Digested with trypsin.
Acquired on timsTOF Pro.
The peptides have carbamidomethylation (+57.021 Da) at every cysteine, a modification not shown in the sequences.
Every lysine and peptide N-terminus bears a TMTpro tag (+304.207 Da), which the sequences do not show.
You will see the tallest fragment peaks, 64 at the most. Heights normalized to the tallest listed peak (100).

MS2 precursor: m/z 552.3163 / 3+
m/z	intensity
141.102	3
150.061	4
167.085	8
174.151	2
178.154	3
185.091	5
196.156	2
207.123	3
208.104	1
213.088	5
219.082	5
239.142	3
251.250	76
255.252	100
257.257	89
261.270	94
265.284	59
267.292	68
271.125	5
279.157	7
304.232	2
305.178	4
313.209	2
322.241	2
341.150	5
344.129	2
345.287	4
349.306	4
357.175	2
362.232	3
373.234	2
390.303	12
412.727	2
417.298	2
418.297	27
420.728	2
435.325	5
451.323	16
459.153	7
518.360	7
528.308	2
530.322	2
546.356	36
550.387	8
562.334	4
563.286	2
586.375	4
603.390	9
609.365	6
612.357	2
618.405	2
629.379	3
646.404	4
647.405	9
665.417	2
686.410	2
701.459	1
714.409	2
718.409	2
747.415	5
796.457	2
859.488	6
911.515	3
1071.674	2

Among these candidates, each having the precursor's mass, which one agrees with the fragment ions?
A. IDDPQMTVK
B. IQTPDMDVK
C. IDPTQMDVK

Chosen: B (IQTPDMDVK).

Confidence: 0.99
What each peak is:
546.36	b(2)+
418.30	b(1)+
451.32	y(1)+
390.30	a(1)+
647.41	b(3)+
550.39	y(2)+
518.36	a(2)+
859.49	b(5)+
665.42	y(3)+
796.46	y(4)+